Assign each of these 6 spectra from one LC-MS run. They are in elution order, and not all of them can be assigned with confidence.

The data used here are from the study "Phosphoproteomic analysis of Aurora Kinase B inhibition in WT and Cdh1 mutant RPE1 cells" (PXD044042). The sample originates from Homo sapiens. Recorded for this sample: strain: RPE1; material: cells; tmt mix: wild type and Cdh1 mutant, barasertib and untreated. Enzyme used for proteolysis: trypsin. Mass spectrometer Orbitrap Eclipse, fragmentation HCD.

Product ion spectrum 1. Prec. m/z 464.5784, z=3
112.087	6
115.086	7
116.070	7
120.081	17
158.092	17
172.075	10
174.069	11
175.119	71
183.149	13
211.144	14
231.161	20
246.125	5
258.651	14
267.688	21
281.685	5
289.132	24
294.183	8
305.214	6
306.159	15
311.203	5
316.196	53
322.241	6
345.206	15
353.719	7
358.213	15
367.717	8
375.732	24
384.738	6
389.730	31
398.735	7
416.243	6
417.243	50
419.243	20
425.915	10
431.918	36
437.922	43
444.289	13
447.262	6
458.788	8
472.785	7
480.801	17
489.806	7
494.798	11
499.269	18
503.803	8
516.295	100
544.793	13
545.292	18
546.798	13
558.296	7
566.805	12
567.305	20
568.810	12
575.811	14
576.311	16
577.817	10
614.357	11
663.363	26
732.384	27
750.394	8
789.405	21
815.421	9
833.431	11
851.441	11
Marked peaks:
175.12 → y1 +R
306.16 → y2 +M
419.24 → y3 +L
516.30 → y4 +P
258.65 → y4²⁺
663.36 → y5 +F
231.16 → b1²⁺ +[+304.2071]-R
281.69 → b2²⁺ +T
158.09 → y1-NH3
289.13 → y2-NH3
499.27 → y4-NH3
732.38 → y6-H3PO4
833.43 → y7-H3PO4
316.20 → b3-H3PO4²⁺
389.73 → b4-H3PO4²⁺
494.80 → b6-H3PO4²⁺
431.92 → prec-H3PO4³⁺
183.15 → int. PL-CO
211.14 → int. PL
358.21 → int. FPL
112.09 → immonium R-NH3
120.08 → immonium F
305.21 → tag ion
Sequences that fit:
1. [+304.2071]-RTS[+79.9663]FPLMR (confidence 85%)
2. [+304.2071]-RT[+79.9663]SFPLMR (confidence 10%)
Localization is not certain.
Elemental formula: C52[13C]7H100N15[15N]2O17PS | Monoisotopic mass: 1390.7117 Da | Neutral mass: 1390.713 Da

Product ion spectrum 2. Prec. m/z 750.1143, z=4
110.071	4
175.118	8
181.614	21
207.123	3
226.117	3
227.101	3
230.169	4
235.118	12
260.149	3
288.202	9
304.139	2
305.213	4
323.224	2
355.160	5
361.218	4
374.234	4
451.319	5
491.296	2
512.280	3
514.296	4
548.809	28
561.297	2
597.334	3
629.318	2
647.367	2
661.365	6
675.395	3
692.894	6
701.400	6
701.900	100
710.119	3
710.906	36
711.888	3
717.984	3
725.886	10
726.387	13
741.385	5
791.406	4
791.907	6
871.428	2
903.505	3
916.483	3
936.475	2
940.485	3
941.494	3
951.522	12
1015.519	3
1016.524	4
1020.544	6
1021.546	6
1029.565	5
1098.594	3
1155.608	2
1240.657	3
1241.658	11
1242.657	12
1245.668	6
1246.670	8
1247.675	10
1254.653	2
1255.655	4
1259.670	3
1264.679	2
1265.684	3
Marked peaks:
175.12 → y1 +R
288.20 → y2 +I
514.30 → y4 +PE
1015.52 → y9
491.30 → b3²⁺ +[+304.2071]-DK[+304.2071]E
548.81 → b4²⁺ +D
597.33 → b5²⁺ +P
661.37 → b6²⁺ +Q
725.89 → b7²⁺ +E
791.41 → b8²⁺ +M
741.39 → y7-CH4SO
951.52 → y9-CH4SO
110.07 → immonium H
305.21 → tag ion
726.39 → b7²⁺ isotope
791.91 → b8²⁺ isotope
Sequences that fit:
1. [+304.2071]-DK[+304.2071]EDPQEMPHS[+79.9663]PLGSM[+15.9949]PEIR (confidence 95%)
Elemental formula: C112[13C]14H204N29[15N]4O44PS2 | Monoisotopic mass: 2996.4270 Da | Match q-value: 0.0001 | Neutral mass: 2996.428 Da

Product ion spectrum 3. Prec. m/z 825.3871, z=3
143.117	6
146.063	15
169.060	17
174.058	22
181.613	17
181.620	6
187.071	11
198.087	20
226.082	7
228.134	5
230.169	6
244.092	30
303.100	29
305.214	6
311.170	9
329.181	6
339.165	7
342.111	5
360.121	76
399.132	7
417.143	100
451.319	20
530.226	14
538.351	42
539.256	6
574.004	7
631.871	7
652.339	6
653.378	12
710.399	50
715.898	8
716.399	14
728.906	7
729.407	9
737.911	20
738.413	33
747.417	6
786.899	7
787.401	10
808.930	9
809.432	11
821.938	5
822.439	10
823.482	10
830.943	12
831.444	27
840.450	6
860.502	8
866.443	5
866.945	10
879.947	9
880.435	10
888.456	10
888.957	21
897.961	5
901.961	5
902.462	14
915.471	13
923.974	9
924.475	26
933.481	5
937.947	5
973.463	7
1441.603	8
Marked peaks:
451.32 → y1 +K[+304.2071]
538.35 → y2 +S
653.38 → y3 +D
710.40 → y4 +G
823.48 → y5 +L
786.90 → y11²⁺
174.06 → b1 +[+42.0106]-M
303.10 → b2 +E
360.12 → b3 +G
417.14 → b4 +G
530.23 → b5 +L
631.87 → y9-H3PO4²⁺
737.91 → y11-H3PO4²⁺
830.94 → y13-H3PO4²⁺
888.46 → y14-H3PO4²⁺
923.97 → y15-H3PO4²⁺
342.11 → b3-H2O
399.13 → b4-H2O
146.06 → a1
169.06 → int. EG-H2O
187.07 → int. EG
226.08 → int. EGG-H2O
228.13 → int. GGL
244.09 → int. EGG
305.21 → tag ion
738.41 → y11-H3PO4²⁺ isotope
787.40 → y11²⁺ isotope
Sequences that fit:
1. [+42.0106]-MEGGLADGEPDRTS[+79.9663]LLGDSK[+304.2071] (confidence 60%)
2. [+42.0106]-MEGGLADGEPDRT[+79.9663]SLLGDSK[+304.2071] (confidence 35%)
Localization is not certain.
Neutral mass: 2473.139 Da

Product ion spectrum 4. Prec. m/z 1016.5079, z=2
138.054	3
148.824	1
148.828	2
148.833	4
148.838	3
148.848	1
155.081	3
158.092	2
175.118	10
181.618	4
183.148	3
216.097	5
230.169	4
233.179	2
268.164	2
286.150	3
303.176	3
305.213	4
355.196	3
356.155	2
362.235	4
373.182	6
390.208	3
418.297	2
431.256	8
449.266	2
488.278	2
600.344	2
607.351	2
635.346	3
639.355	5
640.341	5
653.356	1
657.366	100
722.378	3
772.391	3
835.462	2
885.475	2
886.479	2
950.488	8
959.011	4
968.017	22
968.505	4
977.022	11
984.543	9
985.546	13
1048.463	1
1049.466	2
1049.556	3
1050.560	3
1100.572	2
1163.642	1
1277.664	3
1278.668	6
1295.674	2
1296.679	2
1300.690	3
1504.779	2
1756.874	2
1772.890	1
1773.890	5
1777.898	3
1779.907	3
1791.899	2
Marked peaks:
175.12 → y1 +R
303.18 → y2 +Q
390.21 → y3 +S
600.34 → y5 +PI
657.37 → y6 +G
772.39 → y7 +D
885.48 → y8 +I
984.54 → y9 +V
362.24 → b1 +[+304.2071]-G
449.27 → b2 +S
653.36 → b4 +GF
1048.46 → b7 +S[+79.9663]LD
158.09 → y1-NH3
286.15 → y2-NH3
373.18 → y3-NH3
639.36 → y6-H2O
640.34 → y6-NH3
431.26 → b2-H2O
488.28 → b3-H2O
635.35 → b4-H2O
722.38 → b5-H3PO4
835.46 → b6-H3PO4
950.49 → b7-H3PO4
1049.56 → b8-H3PO4
1277.66 → b10-H3PO4
155.08 → int. GP
216.10 → int. SQ
268.16 → int. GPI
355.20 → int. GPIS
305.21 → tag ion
886.48 → y8 isotope
1049.47 → b7 isotope
1050.56 → b8-H3PO4 isotope
Sequences that fit:
1. [+304.2071]-GSGFS[+79.9663]LDVIDGPISQR (confidence 95%)
2. [+304.2071]-GS[+79.9663]GFSLDVIDGPISQR (confidence 5%)
Localization is not certain.
Elemental formula: C79[13C]7H140N21[15N]2O31P | Monoisotopic mass: 2030.9999 Da | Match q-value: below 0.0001 | Neutral mass: 2031.001 Da

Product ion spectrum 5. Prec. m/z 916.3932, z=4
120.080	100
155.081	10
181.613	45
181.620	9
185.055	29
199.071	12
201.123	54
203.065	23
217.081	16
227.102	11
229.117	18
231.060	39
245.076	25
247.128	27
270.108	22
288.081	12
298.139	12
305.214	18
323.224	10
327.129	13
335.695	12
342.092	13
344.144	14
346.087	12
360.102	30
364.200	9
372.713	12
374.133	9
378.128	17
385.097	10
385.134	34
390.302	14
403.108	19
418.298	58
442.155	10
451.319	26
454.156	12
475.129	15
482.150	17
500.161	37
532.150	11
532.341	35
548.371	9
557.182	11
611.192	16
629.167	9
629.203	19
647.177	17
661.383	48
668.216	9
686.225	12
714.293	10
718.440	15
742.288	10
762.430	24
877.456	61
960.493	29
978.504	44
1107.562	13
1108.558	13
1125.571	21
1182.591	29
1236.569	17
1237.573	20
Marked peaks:
247.13 → y2 +DI
418.30 → b1 +[+304.2071]-I
532.34 → b2 +N
661.38 → b3 +E
762.43 → b4 +T
877.46 → b5 +D
978.50 → b6 +T
1125.57 → b7 +F
1182.59 → b8 +G
229.12 → y2-H2O
344.14 → y3-H2O
960.49 → b6-H2O
1107.56 → b7-H2O
390.30 → a1
270.11 → int. PGD
288.08 → int. GDD
327.13 → int. GPGD
342.09 → int. DDE-H2O
346.09 → int. DDD
360.10 → int. DDE
378.13 → int. FDD
385.13 → int. PGDD
403.11 → int. GDDD
475.13 → int. DDDE
500.16 → int. PGDDD
629.20 → int. PGDDDE
120.08 → immonium F
305.21 → tag ion
1108.56 → b7-H2O isotope
Sequences that fit:
1. [+304.2071]-INETDTFGPGDDDEIQFDDIGDDDEDIDDI (confidence 90%)
Elemental formula: C147[13C]7H225N33[15N]2O68 | Monoisotopic mass: 3661.5400 Da | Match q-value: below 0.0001 | Neutral mass: 3661.544 Da

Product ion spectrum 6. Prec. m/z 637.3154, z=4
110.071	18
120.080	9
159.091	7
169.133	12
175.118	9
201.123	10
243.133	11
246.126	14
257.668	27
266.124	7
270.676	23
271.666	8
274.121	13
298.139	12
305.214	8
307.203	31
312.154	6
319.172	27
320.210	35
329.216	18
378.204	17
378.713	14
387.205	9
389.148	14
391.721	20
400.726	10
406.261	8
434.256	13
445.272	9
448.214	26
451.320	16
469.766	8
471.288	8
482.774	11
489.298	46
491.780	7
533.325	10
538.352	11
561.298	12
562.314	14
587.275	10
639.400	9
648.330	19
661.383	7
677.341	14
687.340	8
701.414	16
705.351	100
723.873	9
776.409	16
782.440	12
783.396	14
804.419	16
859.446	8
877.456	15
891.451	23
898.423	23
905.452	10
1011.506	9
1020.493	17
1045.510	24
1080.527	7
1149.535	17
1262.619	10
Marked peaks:
175.12 → y1 +R
319.17 → y3 +GS
448.21 → y4 +E
561.30 → y5 +L
648.33 → y6 +S
705.35 → y7 +G
804.42 → y8 +V
891.45 → y9 +S
1020.49 → y10 +E
1149.54 → y11 +E
1262.62 → y12 +L
406.26 → b1 +[+304.2071]-T
587.28 → b2 +T[+79.9663]
783.40 → b4 +PV
898.42 → b5 +D
1011.51 → b6 +L
687.34 → y7-H2O
489.30 → b2-H3PO4
312.15 → int. PVD
387.21 → int. LC[+57.0215]L
389.15 → int. DLC[+57.0215]
305.21 → tag ion
Sequences that fit:
1. [+304.2071]-TT[+79.9663]PVDLC[+57.0215]LLEESVGSLEGSR (confidence 98%)
Elemental formula: C98[13C]7H178N25[15N]2O41PS | Monoisotopic mass: 2545.2307 Da | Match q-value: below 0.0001 | Neutral mass: 2545.232 Da